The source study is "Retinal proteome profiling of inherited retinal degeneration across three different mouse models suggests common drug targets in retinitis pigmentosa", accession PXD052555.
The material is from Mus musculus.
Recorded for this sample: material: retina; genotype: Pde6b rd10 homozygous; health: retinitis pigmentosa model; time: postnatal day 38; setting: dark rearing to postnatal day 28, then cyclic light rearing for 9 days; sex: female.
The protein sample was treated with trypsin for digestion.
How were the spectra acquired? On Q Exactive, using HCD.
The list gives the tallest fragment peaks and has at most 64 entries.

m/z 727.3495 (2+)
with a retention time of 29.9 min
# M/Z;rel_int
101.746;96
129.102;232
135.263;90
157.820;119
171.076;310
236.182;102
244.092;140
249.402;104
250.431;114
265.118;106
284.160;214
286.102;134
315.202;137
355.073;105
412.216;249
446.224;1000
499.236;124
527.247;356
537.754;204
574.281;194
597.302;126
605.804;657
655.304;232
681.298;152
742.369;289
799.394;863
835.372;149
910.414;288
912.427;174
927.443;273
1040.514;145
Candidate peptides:
1. AGDP[Oxidation]GLQGPAGAP[Oxidation]GEK	uncertain
Observed mass: 1452.684 Da
Annotation: 129.102 = y1-H2O, 171.076 = int P[Oxidation]G, 244.092 = b3, 284.160 = int P[Oxidation]GL, 286.102 = int GDP[Oxidation], 412.216 = int P[Oxidation]GLQ, 446.224 = y4, 527.247 = b6, 574.281 = y6, 605.804 = y13++, 655.304 = b7, 742.369 = y8, 799.394 = y9, 910.414 = y10-NH3, 927.443 = y10